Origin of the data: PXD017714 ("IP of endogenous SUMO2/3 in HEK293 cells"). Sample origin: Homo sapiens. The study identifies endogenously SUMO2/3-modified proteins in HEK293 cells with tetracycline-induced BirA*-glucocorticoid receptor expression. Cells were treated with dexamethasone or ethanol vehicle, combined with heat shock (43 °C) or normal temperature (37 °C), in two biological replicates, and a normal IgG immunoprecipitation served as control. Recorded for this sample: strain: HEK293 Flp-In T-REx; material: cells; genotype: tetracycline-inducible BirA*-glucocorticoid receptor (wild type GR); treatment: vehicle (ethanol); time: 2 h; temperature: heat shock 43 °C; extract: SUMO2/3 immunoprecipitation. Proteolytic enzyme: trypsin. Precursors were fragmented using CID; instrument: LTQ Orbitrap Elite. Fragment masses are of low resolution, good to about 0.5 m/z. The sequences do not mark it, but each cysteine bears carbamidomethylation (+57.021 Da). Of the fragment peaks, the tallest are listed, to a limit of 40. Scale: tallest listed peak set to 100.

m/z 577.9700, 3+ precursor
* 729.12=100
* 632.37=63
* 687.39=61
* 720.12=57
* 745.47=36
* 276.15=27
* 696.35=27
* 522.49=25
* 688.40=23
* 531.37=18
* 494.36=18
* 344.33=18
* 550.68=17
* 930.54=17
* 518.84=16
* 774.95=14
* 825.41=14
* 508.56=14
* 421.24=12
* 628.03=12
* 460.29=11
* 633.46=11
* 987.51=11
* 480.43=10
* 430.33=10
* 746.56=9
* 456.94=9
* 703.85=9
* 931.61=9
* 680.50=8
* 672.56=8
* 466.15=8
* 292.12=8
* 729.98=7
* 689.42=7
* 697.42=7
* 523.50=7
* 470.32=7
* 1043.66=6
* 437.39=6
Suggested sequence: FQPPPEYQLTAAELK, 99%
Chemical formula: C81H122N18O24 | Calculated mass: 1730.8879 Da | Precursor mass error: +0.1 ppm | Intensity explained: 65% | Backbone bonds with an ion: 10 of 14 | Taxon: Homo sapiens | Neutral mass: 1730.888 Da | Residues the ladder does not order: F1-Q2, P5-E6, E13-K15
Ions assigned: 276.15 is b2, 421.24 is b7-H2O++, 430.33 is b7++, 437.39 is y8++, 460.29 is y4, 470.32 is b4, 494.36 is b8++, 518.84 is y9++, 531.37 is y5, 550.68 is b9++, 628.03 is b11-H2O++, 632.37 is y6, 633.46 is y6 isotope, 672.56 is b12++, 680.50 is y12++, 696.35 is b6, 697.42 is b6 isotope, 720.12 is y13-H2O++, 729.12 is y13++, 745.47 is y7, 746.56 is y7 isotope, 987.51 is b8